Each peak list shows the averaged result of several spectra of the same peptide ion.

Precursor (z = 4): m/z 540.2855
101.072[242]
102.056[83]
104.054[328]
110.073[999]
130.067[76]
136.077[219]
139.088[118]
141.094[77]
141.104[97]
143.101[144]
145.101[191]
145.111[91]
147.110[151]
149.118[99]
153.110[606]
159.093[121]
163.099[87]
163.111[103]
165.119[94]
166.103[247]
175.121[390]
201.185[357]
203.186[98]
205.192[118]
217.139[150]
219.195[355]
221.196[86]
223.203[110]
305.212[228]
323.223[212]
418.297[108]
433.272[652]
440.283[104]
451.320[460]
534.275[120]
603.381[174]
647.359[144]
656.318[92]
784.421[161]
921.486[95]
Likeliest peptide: (itraq8)-QIGMIFQDHHLLMDR
Probability: 99%
Competing matches: nothing close
Modifications: an iTRAQ 8-plex tag on the N-terminus
Molecular formula: C88[13C]7H152N27[15N]O25S2
Monoisotopic mass: 2157.1130 Da
Bonds covered: 8 of 14
Protein match: Cell division ATP-binding protein FtsE (ftsE, P0A9R7)
Fragment ions:
101.072[242] "immonium Q"
102.056[83] "?"
104.054[328] "immonium M"
110.073[999] "immonium H"
130.067[76] "?"
136.077[219] "?"
139.088[118] "?"
141.094[77] "?"
141.104[97] "?"
143.101[144] "?"
145.101[191] "?"
145.111[91] "?"
147.110[151] "?"
149.118[99] "?"
153.110[606] "?"
159.093[121] "?"
163.099[87] "?"
163.111[103] "?"
165.119[94] "?"
166.103[247] "?"
175.121[390] "y1"
201.185[357] "?"
203.186[98] "?"
205.192[118] "?"
217.139[150] "?"
219.195[355] "?"
221.196[86] "?"
223.203[110] "?"
305.212[228] "cleaved tag"
323.223[212] "?"
418.297[108] "?"
433.272[652] "b1"
440.283[104] "?"
451.320[460] "?"
534.275[120] "y4"
603.381[174] "b3"
647.359[144] "y5"
656.318[92] "y10²⁺"
784.421[161] "y6"
921.486[95] "y7"

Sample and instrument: Organism(s): Escherichia coli. Fragmentation was done with HCD.